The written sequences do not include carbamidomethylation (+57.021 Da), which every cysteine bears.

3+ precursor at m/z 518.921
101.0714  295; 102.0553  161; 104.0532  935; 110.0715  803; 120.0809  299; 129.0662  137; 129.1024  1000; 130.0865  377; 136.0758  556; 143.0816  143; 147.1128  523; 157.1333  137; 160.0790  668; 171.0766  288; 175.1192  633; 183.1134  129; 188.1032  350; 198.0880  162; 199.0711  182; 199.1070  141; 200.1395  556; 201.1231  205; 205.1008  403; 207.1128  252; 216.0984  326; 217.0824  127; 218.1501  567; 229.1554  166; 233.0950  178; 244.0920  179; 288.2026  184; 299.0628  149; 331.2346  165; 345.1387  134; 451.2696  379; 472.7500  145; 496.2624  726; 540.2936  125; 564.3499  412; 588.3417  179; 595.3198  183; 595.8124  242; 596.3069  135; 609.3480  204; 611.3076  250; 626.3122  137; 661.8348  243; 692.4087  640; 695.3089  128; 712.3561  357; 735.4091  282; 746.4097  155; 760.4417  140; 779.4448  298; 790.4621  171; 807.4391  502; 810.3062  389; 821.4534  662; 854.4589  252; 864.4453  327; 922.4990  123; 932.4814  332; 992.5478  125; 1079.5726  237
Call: MTDQSKEFQEIAK
P(correct): 99%
Also possible: none close
Modifications: none; Formula: C66H107N17O24S; Calculated monoisotopic mass: 1553.7396 Da; Bond coverage: 10 of 12; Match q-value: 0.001; Protein: Mammalian ependymin-related protein 1-like (DPMN_088273, A0A9D4KTU5); Termini: one end was not made by the enzyme; Stretches of unproven order: D3-Q4, Q9-E10
Annotation: 147.1128 -> y1, 218.1501 -> y2, 331.2346 -> y3, 588.3417 -> y5, 735.4091 -> y6, 864.4453 -> y7, 992.5478 -> y8, 1079.5726 -> y9, 540.2936 -> y9++, 661.8348 -> y11++, 712.3561 -> y12++, 233.0950 -> b2, 129.1024 -> y1-H2O, 130.0865 -> y1-NH3, 200.1395 -> y2-H2O, 201.1231 -> y2-NH3, 595.3198 -> y10-H2O++, 595.8124 -> y10-NH3++, 205.1008 -> a2, 345.1387 -> int TDQ, 101.0714 -> immonium Q, 102.0553 -> immonium E, 104.0532 -> immonium M, 120.0809 -> immonium F

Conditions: The sample was prepared from Dreissena rostriformis bugensis. Experimental condition: material: digestive gland. Digestion enzyme: trypsin. Acquired on Q Exactive HF-X.